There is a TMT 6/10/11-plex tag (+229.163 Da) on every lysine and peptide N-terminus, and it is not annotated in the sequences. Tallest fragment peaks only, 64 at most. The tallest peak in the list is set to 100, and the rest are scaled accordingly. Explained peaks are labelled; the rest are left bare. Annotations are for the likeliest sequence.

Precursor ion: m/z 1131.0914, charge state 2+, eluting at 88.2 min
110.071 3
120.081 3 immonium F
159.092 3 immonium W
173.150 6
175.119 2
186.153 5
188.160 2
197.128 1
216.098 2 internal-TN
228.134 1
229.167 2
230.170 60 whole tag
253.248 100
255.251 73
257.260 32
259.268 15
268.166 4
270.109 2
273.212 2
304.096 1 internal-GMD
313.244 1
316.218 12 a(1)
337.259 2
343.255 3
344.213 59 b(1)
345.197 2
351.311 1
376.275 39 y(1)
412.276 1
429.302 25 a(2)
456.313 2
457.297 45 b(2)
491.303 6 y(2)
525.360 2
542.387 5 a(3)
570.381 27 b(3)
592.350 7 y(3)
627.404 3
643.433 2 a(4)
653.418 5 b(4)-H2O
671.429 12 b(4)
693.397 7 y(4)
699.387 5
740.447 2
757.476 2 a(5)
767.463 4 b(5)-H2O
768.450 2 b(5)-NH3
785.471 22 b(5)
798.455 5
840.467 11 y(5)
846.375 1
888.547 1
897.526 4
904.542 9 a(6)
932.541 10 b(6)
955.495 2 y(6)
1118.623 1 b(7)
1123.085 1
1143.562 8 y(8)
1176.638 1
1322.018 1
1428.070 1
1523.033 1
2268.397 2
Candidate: NLLTNFWGMDFTTDK
Certainty: very strong
Runners-up: none
Mods: only the fixed ones
Molecular formula: C98[13C]8H159N21[15N]2O29S
Error: +3.5 ppm
Backbone bonds with an ion: 13 of 14
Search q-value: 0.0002
Protein match: Small ribosomal subunit protein eS1 (KIW84_046421, A0A9D5AY71)
Protein's organism: Pisum sativum
Observed mass: 2260.168 Da

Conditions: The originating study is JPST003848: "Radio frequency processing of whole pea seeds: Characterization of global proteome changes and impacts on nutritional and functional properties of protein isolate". This one is from Lathyrus oleraceus subsp. oleraceus. Sample conditions: material: seed protein isolate. The peptides result from digestion with trypsin. Which instrument? Q Exactive.